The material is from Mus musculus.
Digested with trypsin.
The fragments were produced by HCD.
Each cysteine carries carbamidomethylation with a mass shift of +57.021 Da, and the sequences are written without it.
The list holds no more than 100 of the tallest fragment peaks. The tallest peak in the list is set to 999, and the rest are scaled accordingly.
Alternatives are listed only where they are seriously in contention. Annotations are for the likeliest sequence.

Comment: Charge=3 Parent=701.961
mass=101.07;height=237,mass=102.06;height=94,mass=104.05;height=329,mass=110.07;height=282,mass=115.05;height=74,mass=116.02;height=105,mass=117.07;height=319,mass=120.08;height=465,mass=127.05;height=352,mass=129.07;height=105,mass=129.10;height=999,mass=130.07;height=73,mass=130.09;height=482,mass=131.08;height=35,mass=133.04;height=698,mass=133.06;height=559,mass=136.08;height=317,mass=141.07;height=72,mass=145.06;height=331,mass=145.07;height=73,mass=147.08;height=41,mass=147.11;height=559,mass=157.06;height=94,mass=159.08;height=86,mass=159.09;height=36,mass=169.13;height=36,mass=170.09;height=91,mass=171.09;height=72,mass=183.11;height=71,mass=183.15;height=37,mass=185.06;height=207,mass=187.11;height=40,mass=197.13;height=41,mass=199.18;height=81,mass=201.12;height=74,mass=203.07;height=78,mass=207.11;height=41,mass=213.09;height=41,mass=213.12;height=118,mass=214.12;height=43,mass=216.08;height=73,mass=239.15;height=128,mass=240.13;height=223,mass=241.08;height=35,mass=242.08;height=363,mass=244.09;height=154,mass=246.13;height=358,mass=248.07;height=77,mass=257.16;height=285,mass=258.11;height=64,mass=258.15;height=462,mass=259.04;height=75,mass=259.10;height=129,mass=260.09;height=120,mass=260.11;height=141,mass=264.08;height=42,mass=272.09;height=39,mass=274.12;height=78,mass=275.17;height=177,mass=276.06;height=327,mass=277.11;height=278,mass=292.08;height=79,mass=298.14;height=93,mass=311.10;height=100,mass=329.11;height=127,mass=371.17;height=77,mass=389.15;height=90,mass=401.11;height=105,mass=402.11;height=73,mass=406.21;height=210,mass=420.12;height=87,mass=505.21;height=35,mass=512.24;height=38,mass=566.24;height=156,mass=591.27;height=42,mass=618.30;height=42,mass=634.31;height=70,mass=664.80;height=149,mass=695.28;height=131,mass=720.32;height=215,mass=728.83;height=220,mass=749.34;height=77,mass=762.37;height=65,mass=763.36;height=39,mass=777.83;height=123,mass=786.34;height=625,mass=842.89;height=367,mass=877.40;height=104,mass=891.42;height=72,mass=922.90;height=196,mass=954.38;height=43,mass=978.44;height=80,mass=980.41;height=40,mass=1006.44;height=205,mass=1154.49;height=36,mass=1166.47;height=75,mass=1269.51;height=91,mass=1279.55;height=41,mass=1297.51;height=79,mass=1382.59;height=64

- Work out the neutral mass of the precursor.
  Mass (neutral) 2102.861 Da, computed as (m/z − 1.00728) × 3.

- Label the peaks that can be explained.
  101.07 -> Q immonium, 102.06 -> E immonium, 104.05 -> M immonium, 117.07 -> a2, 120.08 -> F immonium, 127.05 -> b2-H2O, 129.10 -> y1-H2O, 130.09 -> y1-NH3, 133.04 -> C(cam) immonium, 145.06 -> b2, 147.11 -> y1, 185.06 -> int(SD-H2O), 203.07 -> int(SD), 242.08 -> b3-H2O, 244.09 -> int(DQ), 246.13 -> int(CI-CO), 248.07 -> int(DC-CO), 257.16 -> y2-H2O, 258.11 -> int(QE), 258.15 -> y2-NH3, 260.09 -> b3, 260.11 -> int(MQ), 264.08 -> int(CM-CO), 274.12 -> int(CI), 275.17 -> y2, 276.06 -> int(DC), 292.08 -> int(CM), 389.15 -> int(DCI), 402.11 -> b4-H2O, 406.21 -> y3, 420.12 -> b4, 566.24 -> y4, 591.27 -> y9²⁺, 664.80 -> y10²⁺, 695.28 -> y5, 720.32 -> y11-NH3²⁺, 728.83 -> y11²⁺, 777.83 -> y12-NH3²⁺, 786.34 -> y12²⁺, 842.89 -> y13²⁺, 922.90 -> y14²⁺, 954.38 -> y7, 980.41 -> y15²⁺

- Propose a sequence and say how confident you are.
  GSDCIDQFRAMQECMQK
Match confidence: 99%

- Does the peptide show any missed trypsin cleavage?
  Count: 1. Location: after R9.